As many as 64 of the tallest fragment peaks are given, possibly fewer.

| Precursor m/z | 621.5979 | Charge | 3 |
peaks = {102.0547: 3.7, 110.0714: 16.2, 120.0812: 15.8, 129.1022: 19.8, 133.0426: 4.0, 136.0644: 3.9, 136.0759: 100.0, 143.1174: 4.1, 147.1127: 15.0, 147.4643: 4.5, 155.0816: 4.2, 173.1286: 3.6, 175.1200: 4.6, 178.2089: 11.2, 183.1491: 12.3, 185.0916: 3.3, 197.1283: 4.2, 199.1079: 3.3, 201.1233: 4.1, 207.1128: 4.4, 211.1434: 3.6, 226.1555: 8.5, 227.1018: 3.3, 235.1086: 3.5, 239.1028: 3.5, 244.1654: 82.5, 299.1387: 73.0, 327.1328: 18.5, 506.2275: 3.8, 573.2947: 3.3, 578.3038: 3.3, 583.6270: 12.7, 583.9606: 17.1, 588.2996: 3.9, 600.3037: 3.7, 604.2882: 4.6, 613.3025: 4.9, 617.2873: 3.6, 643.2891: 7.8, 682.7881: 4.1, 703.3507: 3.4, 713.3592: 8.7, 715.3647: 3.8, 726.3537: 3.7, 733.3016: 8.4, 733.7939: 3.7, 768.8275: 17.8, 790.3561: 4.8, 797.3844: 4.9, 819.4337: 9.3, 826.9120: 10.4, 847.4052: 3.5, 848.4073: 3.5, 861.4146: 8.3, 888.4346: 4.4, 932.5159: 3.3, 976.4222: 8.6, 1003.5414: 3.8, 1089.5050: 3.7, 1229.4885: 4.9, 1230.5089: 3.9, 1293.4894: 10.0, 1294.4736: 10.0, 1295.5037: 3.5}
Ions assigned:
  147.11 y1
  244.17 y2
  506.23 y4
  643.29 y5
  790.36 y6
  976.42 y8
  1089.51 y9
  682.79 y11++
  733.30 y12++
  768.83 y13++
  327.13 b2
  129.10 y1-H2O
  226.16 y2-H2O
  726.35 y6-CH4SO
  797.38 y7-CH4SO
  299.14 a2
  207.11 internal YA-CO
  235.11 internal YA
  110.07 immonium H
  120.08 immonium F
  133.04 immonium C(cam)
  136.08 immonium Y
  733.79 y12++ isotope
Plausible peptides:
#1 YYATDC(cam)LDAFHM(ox)DPK | 99%
Mods: carbamidomethylation on C6 and oxidation on M12
Calculated mass: 1861.7651 Da
Precursor error: +3.6 ppm
Cleavages seen: 10 of 14
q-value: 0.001
Precursor neutral mass: 1861.772 Da
Order taken from the database: D5-C6, D8-A9, M12-D13

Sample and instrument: Recorded for this sample: run type: standard; material: synthetic tryptic peptide pool. Instrument: Orbitrap Fusion ETD (fragmentation by HCD). The sample consists of synthetic peptides.